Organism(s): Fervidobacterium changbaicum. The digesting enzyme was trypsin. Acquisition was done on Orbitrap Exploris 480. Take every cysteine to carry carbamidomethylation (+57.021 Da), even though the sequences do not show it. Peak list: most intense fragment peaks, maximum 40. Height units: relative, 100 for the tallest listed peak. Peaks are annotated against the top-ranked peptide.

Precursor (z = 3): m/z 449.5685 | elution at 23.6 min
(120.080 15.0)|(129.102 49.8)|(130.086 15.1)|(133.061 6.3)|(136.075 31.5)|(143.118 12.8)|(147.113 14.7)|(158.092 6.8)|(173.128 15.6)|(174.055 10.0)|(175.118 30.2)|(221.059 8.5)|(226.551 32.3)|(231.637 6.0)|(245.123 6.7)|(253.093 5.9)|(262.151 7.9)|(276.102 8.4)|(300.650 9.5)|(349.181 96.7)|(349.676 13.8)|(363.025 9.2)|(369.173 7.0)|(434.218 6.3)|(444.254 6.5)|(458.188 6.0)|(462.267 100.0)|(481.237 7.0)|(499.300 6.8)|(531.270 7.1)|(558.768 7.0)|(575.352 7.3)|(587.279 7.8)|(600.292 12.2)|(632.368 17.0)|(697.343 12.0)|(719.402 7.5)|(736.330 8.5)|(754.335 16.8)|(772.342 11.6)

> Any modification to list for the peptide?
No, there is none to report.

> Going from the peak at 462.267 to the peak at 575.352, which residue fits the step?
Subtraction gives 113.085, which matches the residue mass of leucine or isoleucine (L/I) (113.084).

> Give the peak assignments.
158.092 y1-NH3+ | 175.118 y1+ | 231.637 y4++ | 245.123 y2-NH3+ | 262.151 y2+ | 349.181 y3+ | 434.218 b9-H2O++ | 444.254 y4-H2O+ | 458.188 internal PSESG | 462.267 y4+ | 481.237 b5-H2O+ | 575.352 y5+ | 632.368 y6+ | 719.402 y7+ | 754.335 b8-H2O+ | 772.342 b8+

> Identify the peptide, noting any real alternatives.
EGKPSESGILSSR - 0.99

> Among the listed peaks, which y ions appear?
y1, y2, y3, y4, y5, y6 and y7.

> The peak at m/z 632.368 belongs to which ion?
The ion observed at m/z 632.368 is y6+. It represents the last 6 residues (GILSSR), charge 1+.